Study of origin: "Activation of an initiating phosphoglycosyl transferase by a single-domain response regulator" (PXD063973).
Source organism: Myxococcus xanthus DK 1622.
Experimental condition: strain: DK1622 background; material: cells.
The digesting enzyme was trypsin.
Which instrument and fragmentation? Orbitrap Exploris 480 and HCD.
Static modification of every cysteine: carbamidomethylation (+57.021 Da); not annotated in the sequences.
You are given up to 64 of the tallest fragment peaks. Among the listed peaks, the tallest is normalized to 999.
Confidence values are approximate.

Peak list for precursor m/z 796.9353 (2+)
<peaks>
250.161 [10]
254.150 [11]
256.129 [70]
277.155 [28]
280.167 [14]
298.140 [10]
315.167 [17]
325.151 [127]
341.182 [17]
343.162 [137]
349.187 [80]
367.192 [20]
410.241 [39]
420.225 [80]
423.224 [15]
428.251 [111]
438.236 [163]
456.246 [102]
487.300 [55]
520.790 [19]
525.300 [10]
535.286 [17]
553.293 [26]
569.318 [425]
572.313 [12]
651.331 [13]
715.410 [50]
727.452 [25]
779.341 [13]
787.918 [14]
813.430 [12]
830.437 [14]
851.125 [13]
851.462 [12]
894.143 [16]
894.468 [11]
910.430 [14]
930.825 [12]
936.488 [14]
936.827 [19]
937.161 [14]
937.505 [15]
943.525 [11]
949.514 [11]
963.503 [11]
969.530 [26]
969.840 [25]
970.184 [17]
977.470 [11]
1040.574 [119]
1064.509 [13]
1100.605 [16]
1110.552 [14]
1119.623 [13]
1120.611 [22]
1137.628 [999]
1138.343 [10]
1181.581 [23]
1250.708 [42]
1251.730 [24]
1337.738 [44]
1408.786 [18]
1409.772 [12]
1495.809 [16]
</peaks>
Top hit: PSASLPPLDLDALQR [firm, 99%]
PTMs: none; Molecular formula: C70H117N19O23; Calculated mass: 1591.8570 Da; Error: -0.6 ppm; Bond coverage: 10 of 14; Protein: Pyruvate carboxylase (pyc, Q1D5L2); Observed mass: 1591.856 Da; Stretches of unproven order: L10-D11, A12-R15
Explained peaks:
* 256.129 = b3
* 315.167 = a4
* 325.151 = b4-H2O
* 343.162 = b4
* 423.224 = int PPLD
* 428.251 = a5
* 438.236 = b5-H2O
* 456.246 = b5
* 487.300 = y4
* 520.790 = y9++
* 525.300 = a6
* 535.286 = b6-H2O
* 553.293 = b6
* 569.318 = y10++
* 651.331 = int PPLDLD
* 715.410 = y6
* 830.437 = y7
* 943.525 = y8
* 1040.574 = y9
* 1119.623 = y10-H2O
* 1120.611 = y10-NH3
* 1137.628 = y10
* 1250.708 = y11
* 1337.738 = y12
* 1408.786 = y13
* 1495.809 = y14